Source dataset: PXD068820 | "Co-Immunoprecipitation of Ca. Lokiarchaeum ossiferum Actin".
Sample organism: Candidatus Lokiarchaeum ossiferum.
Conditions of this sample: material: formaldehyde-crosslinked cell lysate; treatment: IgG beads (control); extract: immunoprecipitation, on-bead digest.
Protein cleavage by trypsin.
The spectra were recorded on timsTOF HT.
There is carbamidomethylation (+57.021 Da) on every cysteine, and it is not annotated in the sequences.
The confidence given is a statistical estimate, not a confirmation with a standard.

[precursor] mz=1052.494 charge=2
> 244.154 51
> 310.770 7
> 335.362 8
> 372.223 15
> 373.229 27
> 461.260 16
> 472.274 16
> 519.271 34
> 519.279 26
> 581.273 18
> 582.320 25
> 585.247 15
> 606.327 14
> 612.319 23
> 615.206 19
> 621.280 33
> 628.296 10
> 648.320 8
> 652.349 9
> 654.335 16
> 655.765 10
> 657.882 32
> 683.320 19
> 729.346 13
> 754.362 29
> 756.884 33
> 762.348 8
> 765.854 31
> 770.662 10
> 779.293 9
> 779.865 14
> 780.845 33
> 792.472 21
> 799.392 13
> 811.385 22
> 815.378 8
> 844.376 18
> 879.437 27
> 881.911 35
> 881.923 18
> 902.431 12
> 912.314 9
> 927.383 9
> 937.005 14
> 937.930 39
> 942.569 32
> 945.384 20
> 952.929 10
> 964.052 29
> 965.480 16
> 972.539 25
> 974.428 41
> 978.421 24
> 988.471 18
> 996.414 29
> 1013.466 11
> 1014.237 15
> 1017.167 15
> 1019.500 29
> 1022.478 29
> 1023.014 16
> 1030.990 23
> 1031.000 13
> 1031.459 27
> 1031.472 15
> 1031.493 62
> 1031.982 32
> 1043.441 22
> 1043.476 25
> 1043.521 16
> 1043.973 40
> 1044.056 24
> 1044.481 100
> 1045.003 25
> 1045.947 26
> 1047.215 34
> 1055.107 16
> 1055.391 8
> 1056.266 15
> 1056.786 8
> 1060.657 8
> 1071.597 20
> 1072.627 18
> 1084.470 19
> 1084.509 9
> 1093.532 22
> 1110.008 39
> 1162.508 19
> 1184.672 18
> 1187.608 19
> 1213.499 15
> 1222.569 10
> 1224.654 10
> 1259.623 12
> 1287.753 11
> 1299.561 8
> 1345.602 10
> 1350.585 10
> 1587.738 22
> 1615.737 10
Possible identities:
  [+43.0058]-GLQFGHAGAMAGSDLETAEAK: 25%
  something else: 75%
Ions assigned:
mz,ion
1043.973,prec-NH3++
881.911,y(18)++
754.362,b(7)
519.279,y(5)
1043.476,prec-H2O++
811.385,b(8)
683.320,b(6)
779.865,y(16)++
1013.466,b(10)
1222.569,y(12)
1615.737,y(17)
1084.509,b(11)
648.320,y(6)